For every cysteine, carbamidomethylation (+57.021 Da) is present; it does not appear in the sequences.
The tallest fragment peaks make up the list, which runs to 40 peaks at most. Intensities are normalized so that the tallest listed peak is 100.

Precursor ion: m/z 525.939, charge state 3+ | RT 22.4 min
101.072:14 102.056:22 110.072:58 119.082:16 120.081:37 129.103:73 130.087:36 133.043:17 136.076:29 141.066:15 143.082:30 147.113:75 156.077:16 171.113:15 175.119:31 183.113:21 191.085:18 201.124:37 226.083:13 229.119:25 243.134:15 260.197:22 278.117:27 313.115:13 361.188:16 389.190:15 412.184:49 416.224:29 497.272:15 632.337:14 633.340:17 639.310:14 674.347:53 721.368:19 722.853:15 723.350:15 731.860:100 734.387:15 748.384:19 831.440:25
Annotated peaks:
| m/z | ion |
|---|---|
| 147.113 | y1 |
| 260.197 | y2 |
| 748.384 | y7 |
| 674.347 | y12²⁺ |
| 731.860 | y13²⁺ |
| 229.119 | b2 |
| 129.103 | y1-H2O |
| 130.087 | y1-NH3 |
| 722.853 | y13-H2O²⁺ |
| 723.350 | y13-NH3²⁺ |
| 201.124 | a2 |
| 102.056 | E immonium |
Suggested sequence: LDNDRLTSENSALK
Confidence: very likely
Could also be: none close
Modifications: none
Matched intensity: 45%
Cleavages seen: 5 of 13
Protein: Major antigen-like (LOC116302482, A0A6P8ILJ0)
Protein positions: 2418-2431
Neutral mass: 1574.795 Da
Stretches of unproven order: N3-T7, S8-A12

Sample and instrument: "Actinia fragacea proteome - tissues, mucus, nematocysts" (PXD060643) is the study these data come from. Source species: Actinia fragacea. SDT lysis with sonication (tissues homogenised), FASP with trypsin digestion, C18 desalting; nano-LC-MS/MS on PepMap C18 column, Q Exactive HF, positive mode, data-dependent top-15 acquisition. Sample details: extract: SDT buffer protein extract, trypsin digest. The protein sample was treated with trypsin for digestion. Fragmentation: HCD; instrument: Q Exactive HF.